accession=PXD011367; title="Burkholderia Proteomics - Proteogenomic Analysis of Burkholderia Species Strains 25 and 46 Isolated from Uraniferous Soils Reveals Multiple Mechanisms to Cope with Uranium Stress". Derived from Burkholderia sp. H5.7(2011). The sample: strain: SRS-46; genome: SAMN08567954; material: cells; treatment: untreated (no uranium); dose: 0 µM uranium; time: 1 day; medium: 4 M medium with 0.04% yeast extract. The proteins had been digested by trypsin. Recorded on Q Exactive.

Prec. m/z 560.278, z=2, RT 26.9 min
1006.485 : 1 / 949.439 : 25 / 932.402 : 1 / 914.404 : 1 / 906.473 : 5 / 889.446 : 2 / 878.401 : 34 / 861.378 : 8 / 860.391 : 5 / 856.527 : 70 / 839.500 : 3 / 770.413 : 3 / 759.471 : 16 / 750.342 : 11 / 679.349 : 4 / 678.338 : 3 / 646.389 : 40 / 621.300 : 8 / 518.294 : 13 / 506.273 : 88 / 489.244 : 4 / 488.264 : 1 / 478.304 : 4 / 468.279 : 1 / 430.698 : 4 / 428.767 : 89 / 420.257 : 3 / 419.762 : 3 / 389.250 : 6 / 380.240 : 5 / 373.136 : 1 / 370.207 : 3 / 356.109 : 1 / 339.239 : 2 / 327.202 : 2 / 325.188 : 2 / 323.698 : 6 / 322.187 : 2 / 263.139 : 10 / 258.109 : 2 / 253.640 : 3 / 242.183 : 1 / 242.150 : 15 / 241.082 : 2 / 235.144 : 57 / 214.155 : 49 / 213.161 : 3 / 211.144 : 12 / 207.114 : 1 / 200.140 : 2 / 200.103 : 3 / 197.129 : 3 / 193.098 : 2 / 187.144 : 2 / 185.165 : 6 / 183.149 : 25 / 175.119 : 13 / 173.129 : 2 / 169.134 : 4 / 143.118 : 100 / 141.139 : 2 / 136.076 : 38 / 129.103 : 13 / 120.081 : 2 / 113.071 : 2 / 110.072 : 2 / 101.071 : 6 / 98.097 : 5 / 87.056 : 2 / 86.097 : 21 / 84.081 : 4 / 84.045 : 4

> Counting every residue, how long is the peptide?
Peptide length = 9 residues.

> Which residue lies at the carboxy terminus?
R = arginine.

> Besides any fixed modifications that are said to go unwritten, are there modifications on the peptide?
Modified: yes (carbamidomethylation on the N-terminus).

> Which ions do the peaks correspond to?
175.119 is y1 +R, 322.187 is y2 +F, 506.273 is y4 +PS, 253.640 is y4²⁺, 621.300 is y5 +D, 750.342 is y6 +E, 878.401 is y7 +Q, 949.439 is y8 +A, 242.150 is b2 +(cam)-LA, 370.207 is b3 +Q, 488.264 is y4-H2O, 489.244 is y4-NH3, 860.391 is y7-H2O, 861.378 is y7-NH3, 430.698 is y7-H2O²⁺, 143.118 is a1, 214.155 is a2, 200.103 is int(AQ), 258.109 is int(QE), 373.136 is int(QED), 84.045 is immonium E-H2O, 86.097 is immonium L/I, 101.071 is immonium Q, 120.081 is immonium F

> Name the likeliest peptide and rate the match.
(cam)-LAQEDPSFR
Est. probability: 90%
Could also be: none in contention